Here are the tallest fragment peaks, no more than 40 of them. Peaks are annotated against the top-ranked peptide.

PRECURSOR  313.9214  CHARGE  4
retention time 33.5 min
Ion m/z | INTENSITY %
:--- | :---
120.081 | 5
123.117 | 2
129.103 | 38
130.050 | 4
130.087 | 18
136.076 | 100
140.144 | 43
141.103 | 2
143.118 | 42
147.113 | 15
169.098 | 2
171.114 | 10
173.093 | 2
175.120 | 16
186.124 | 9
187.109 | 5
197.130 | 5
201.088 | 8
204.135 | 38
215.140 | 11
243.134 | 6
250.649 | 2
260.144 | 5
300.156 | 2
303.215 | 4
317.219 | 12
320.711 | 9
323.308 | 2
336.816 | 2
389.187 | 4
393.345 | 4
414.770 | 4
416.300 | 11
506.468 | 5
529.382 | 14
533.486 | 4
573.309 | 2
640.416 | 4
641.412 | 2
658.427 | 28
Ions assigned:
| m/z | ion |
|---|---|
| 129.103 | y(1)-H2O |
| 130.087 | y(1)-NH3 |
| 136.076 | Y immonium |
| 147.113 | y(1) |
| 186.124 | y(2)-H2O |
| 187.109 | y(2)-NH3 |
| 204.135 | y(2) |
| 260.144 | b(2) |
| 317.219 | y(3) |
| 389.187 | b(3) |
| 573.309 | b(5) |
What it could be:
1. MKEIAEAYLGK (firm)
Backbone bonds with an ion: 6 of 10
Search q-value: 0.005
Protein match: Heat shock cognate 71 kDa protein (HSPA8, P11142)
Organism: Homo sapiens
Measured neutral mass: 1251.656 Da
Order not shown by the fragments: M1-K2, I4-A5, E6-Y8

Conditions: This sample is of Homo sapiens origin. Recorded for this sample: strain: HEK293T; material: cells; genotype: Flag-YAP with HA-TAK1 kinase-dead overexpression; extract: anti-Flag immunoprecipitate (YAP). Proteins were digested with trypsin. For these measurements the instrument was LTQ Orbitrap Elite and fragmentation was done by HCD.